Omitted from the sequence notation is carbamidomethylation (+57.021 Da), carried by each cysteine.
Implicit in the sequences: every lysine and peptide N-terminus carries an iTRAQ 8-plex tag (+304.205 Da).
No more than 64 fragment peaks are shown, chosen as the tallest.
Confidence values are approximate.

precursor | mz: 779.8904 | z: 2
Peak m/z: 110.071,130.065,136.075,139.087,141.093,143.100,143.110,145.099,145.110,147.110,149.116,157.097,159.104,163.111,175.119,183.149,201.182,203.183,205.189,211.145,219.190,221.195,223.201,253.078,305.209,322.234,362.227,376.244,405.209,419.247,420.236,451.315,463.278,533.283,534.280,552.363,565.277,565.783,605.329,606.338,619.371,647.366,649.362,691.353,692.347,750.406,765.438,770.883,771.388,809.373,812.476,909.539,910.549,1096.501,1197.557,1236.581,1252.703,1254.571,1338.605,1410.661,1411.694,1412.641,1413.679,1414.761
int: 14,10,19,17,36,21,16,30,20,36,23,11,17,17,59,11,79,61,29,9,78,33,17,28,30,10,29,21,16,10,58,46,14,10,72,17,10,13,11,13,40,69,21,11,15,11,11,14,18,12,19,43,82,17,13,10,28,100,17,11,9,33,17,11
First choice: GTWTFQETER 90%
Modified residues: only the fixed ones
Theoretical neutral mass: 1557.7730 Da
Precursor mass error: -4.3 ppm
Backbone bonds with an ion: 6 of 9
Measured neutral mass: 1557.766 Da
Peak labels: 175.119: y(1), 405.209: y(3), 809.373: y(6), 1096.501: y(8), 1197.557: y(9), 362.227: b(1), 463.278: b(2), 649.362: b(3), 750.406: b(4), 770.883: p-H2O 2+, 771.388: p-NH3 2+

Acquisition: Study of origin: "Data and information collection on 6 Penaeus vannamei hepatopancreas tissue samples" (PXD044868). Source organism: Penaeus vannamei. Sample details: material: hepatopancreas; treatment: white spot syndrome virus infection; time: 12 h post infection. The digestion used trypsin. What were the spectra measured on? Q Exactive HF.